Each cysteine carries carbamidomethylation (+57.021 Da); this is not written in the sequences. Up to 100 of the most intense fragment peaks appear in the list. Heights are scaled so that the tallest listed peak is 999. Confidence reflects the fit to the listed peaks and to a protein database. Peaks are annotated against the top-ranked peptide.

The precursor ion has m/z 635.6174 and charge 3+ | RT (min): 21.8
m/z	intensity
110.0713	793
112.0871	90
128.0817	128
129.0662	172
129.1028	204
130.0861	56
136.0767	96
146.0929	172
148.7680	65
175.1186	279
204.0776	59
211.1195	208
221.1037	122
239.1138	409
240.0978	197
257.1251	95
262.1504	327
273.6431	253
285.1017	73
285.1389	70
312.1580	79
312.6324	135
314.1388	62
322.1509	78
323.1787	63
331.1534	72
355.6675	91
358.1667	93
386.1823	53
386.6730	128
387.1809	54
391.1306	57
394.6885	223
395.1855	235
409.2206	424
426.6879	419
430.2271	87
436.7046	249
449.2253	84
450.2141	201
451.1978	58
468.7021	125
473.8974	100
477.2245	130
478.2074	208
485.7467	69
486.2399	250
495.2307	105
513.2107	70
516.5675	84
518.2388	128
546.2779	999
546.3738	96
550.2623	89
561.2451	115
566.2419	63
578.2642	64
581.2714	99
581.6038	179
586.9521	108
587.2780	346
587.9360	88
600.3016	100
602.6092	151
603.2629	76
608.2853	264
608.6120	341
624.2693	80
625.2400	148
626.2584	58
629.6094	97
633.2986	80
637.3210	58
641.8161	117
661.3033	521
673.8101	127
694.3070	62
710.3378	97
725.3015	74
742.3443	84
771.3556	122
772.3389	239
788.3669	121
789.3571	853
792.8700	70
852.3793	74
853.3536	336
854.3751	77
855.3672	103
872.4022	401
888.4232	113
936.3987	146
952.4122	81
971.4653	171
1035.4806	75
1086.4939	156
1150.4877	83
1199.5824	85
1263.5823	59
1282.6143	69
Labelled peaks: 175.1186 = y1, 262.1504 = y2, 409.2206 = y3, 546.2779 = y4, 273.6431 = y4++, 661.3033 = y5, 331.1534 = y5++, 789.3571 = y6, 395.1855 = y6++, 936.3987 = y7, 468.7021 = y7++, 1035.4806 = y8, 518.2388 = y8++, 1150.4877 = y9, 1263.5823 = y10, 257.1251 = b2, 358.1667 = b3, 495.2307 = b4, 322.1509 = y5-H2O++, 771.3556 = y6-H2O, 772.3389 = y6-NH3, 386.1823 = y6-H2O++, 386.6730 = y6-NH3++, 872.4022 = y7-CH4SO, 436.7046 = y7-CH4SO++, 971.4653 = y8-CH4SO, 486.2399 = y8-CH4SO++, 1086.4939 = y9-CH4SO, 1199.5824 = y10-CH4SO, 239.1138 = b2-H2O, 240.0978 = b2-NH3, 477.2245 = b4-H2O, 478.2074 = b4-NH3, 578.2642 = b5-CH4SO, 625.2400 = b5-NH3, 312.6324 = b5-H2O++, 852.3793 = b7-H2O, 853.3536 = b7-NH3, 426.6879 = b7-H2O++, 952.4122 = b8-NH3, 629.6094 = parent-H2O+++, 285.1017 = internal-HM[+15.9949], 391.1306 = internal-M[+15.9949]QD, 513.2107 = internal-HM[+15.9949]LD, 110.0713 = H immonium, 112.0871 = R-NH3 immonium
First choice: QQTHM[+15.9949]LDVM[+15.9949]QDHFSR [0.99]
Modifications: oxidation on M5 and oxidation on M9; Error: -0.1 ppm; Intensity explained: 62%; Cleavages seen: 13 of 14; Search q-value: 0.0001; Protein: Clusterin (CLU, P10909); Species: Homo sapiens; Order not shown by the fragments: none

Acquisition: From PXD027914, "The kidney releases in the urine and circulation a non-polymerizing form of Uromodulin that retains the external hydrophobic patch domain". The analysed material came from Homo sapiens. Conditions of this sample: material: urine; method: Orbitrap Exploris 480, FAIMS 3 compensation voltages, 180 min gradient. Digestion: trypsin. Fragmentation was carried out by HCD.